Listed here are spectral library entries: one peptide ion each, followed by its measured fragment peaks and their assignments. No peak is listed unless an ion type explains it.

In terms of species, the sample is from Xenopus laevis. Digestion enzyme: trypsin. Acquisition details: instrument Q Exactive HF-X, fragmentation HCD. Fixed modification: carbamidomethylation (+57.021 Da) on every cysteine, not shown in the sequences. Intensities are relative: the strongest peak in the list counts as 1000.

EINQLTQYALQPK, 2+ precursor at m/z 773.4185
• Mz=101.0710 ab=68 annotation=imm(Q)
• Mz=102.0550 ab=47 annotation=a1
• Mz=129.1021 ab=1000 annotation=y1-H2O
• Mz=136.0753 ab=52 annotation=imm(Y)
• Mz=147.1126 ab=96 annotation=y1
• Mz=215.1390 ab=303 annotation=a2
• Mz=225.1231 ab=91 annotation=b2-H2O
• Mz=226.1547 ab=67 annotation=y2-H2O
• Mz=243.1324 ab=104 annotation=b2
• Mz=244.1652 ab=520 annotation=y2
• Mz=339.1656 ab=136 annotation=b3-H2O
• Mz=354.2130 ab=68 annotation=y3-H2O
• Mz=355.1964 ab=120 annotation=y3-NH3
• Mz=356.1917 ab=195 annotation=int INQ
• Mz=357.1754 ab=64 annotation=b3
• Mz=372.2226 ab=89 annotation=y3
• Mz=464.2148 ab=48 annotation=int TQYA
• Mz=467.2247 ab=116 annotation=b4-H2O
• Mz=476.2494 ab=39 annotation=int QYAL
• Mz=485.2340 ab=75 annotation=b4
• Mz=485.3062 ab=89 annotation=y4
• Mz=556.3445 ab=114 annotation=y5
• Mz=719.4074 ab=149 annotation=y6
• Mz=847.4670 ab=92 annotation=y7
• Mz=948.5137 ab=344 annotation=y8
• Mz=1061.5958 ab=151 annotation=y9
Estimated confidence: near certain, 99%

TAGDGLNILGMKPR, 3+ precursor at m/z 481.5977
• Mz=101.0712 ab=194 annotation=int AG-CO
• Mz=129.0658 ab=55 annotation=int AG
• Mz=143.1179 ab=55 annotation=int GL-CO
• Mz=145.0971 ab=1000 annotation=a2
• Mz=171.1127 ab=39 annotation=int GL
• Mz=173.0554 ab=31 annotation=int GD
• Mz=173.0921 ab=350 annotation=b2
• Mz=175.1192 ab=95 annotation=y1
• Mz=200.1393 ab=63 annotation=int LN-CO
• Mz=228.1346 ab=85 annotation=int LN
• Mz=230.0768 ab=100 annotation=int GDG
• Mz=255.1448 ab=57 annotation=y2-NH3
• Mz=272.1713 ab=185 annotation=y2
• Mz=285.1547 ab=76 annotation=int GLN
• Mz=294.6681 ab=31 annotation=y5^2
• Mz=343.1610 ab=43 annotation=int GDGL
• Mz=351.2097 ab=42 annotation=y6^2
• Mz=398.2402 ab=48 annotation=int GLNI
• Mz=400.2663 ab=74 annotation=y3
• Mz=464.7739 ab=60 annotation=y8^2
• Mz=531.3069 ab=44 annotation=y4
• Mz=549.8255 ab=55 annotation=y10^2
• Mz=588.3286 ab=569 annotation=y5
• Mz=611.2794 ab=33 annotation=b7-H2O
• Mz=629.2938 ab=23 annotation=b7
• Mz=635.8510 ab=62 annotation=y12^2
• Mz=684.3845 ab=28 annotation=y6-NH3
• Mz=701.4119 ab=547 annotation=y6
• Mz=814.4954 ab=152 annotation=y7
• Mz=911.5165 ab=32 annotation=y8-NH3
• Mz=928.5385 ab=255 annotation=y8
Estimated confidence: near certain, 99%